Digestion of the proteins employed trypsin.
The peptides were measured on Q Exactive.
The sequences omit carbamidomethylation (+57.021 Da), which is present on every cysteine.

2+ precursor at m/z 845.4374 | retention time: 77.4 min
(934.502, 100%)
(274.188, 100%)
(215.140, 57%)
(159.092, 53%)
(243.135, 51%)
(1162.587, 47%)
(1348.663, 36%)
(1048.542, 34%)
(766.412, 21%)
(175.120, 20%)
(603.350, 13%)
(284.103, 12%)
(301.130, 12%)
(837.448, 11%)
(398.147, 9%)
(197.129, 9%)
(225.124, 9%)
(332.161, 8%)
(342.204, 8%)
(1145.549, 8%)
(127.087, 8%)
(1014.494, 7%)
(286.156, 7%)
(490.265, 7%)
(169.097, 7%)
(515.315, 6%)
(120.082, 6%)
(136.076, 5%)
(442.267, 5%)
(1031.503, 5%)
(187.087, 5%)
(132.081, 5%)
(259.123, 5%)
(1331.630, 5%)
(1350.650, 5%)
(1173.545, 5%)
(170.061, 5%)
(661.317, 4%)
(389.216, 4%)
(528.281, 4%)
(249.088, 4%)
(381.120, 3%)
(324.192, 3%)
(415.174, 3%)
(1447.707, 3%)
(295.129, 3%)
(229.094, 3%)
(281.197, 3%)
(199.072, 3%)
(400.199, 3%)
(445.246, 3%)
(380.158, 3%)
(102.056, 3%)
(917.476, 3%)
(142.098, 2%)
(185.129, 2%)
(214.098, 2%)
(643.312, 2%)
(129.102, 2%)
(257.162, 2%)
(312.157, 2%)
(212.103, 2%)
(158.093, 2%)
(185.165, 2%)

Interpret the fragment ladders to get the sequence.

The precursor at m/z 845.4374 with charge 2+ has a neutral mass of 1688.860 Da.

Take water plus a proton (19.018) as the start and read the y series from the C-terminus:
y1 175.120: +156.102 = R
y2 274.188: +99.068 = V
y3 389.216: +115.028 = D
y4 490.265: +101.049 = T
y5 603.350: +113.085 = L/I
y6 766.412: +163.062 = Y
y7 837.448: +71.036 = A
y8 934.502: +97.054 = P
y9 1048.542: +114.040 = N
y10 1162.587: +114.045 = N
y11 1348.663: +186.076 = W
What is left from the last y ion to MH+: 341.20 = unidentified residues

b ions in order from the N-terminus, measured from a proton (1.007):
b2 243.135: +242.128 = maybe E + L/I, or K + N; order not shown
b3 342.204: +99.069 = V
b4 528.281: +186.077 = W

Putting the steps together: <gap 242.128>VWNNPAYLTDVR. This is not a full sequence. Leu and Ile weigh the same, so both are written L.

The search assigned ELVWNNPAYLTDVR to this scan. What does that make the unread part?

The gap of 242.128 is EL, calculated 242.127.
The whole peptide comes to 1688.852 Da, against 1688.860 measured.

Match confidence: 99%
Fragment ions: {"y8": 934.502, "y2": 274.188, "a2": 215.140, "imm. W": 159.092, "b2": 243.135, "y10": 1162.587, "y11": 1348.663, "y9": 1048.542, "y6": 766.412, "y1": 175.120, "y5": 603.350, "internal-WN": 301.130, "y7": 837.448, "b2-H2O": 225.124, "internal-PAY": 332.161, "b3": 342.204, "y10-NH3": 1145.549, "internal-VW": 286.156, "y4": 490.265, "internal-PA": 169.097, "imm. Y": 136.076, "y11-NH3": 1331.630, "internal-PAYLTD": 661.317, "y3": 389.216, "b4": 528.281, "b3-H2O": 324.192, "internal-WNN": 415.174, "internal-NN": 229.094, "internal-VWN": 400.199, "internal-PAYL": 445.246, "a1": 102.056, "y8-NH3": 917.476, "y2-NH3": 257.162, "internal-NP": 212.103, "y1-NH3": 158.093}